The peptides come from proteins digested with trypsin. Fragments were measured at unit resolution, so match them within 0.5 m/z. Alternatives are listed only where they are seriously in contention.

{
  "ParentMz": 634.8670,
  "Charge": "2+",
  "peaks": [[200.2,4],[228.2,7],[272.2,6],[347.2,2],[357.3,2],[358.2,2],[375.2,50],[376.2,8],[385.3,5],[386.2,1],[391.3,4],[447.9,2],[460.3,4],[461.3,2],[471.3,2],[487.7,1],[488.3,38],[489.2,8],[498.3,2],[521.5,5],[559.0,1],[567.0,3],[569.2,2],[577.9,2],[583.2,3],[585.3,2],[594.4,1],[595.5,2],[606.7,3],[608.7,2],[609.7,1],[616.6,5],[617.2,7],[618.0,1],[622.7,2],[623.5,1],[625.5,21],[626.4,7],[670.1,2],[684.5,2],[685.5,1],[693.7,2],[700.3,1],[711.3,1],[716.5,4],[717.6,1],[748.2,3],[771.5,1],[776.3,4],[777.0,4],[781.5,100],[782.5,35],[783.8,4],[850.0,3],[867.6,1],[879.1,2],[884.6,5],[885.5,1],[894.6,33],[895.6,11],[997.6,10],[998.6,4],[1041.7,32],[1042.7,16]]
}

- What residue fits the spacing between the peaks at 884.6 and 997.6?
  The difference is 113.0, which corresponds to leucine or isoleucine (L/I), residue mass 113.1.

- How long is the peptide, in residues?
  Peptide length = 11 residues.

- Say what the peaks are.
    781.5 y7
  375.2 b3
  488.3 b4
  782.5 y7 isotope
  894.6 y8
  1041.7 y9
  625.5 b6-NH3
  1042.7 y9 isotope
  895.6 y8 isotope
  997.6 b9
  376.2 b3 isotope
  489.2 b4 isotope
  626.4 b6-NH3 isotope
  228.2 b2
  272.2 y2
  385.3 y3
  884.6 b8
  521.5 y9(2+)
  200.2 a2
  998.6 b9 isotope
  460.3 a4
  391.3 y7(2+)
  447.9 y8(2+)
  577.9 y10(2+)
  684.5 y6
  347.2 a3
  357.3 b3-H2O
  498.3 y4
  386.2 y3 isotope
  685.5 y6 isotope
  885.5 b8 isotope

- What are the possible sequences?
  NLFLPGELLPR, 99%

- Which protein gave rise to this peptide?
  Argonaute-like protein (CHLRE_04g214250v5, A0A2K3DTU5), residues 255 to 265; number of other genes with the same peptide: 1.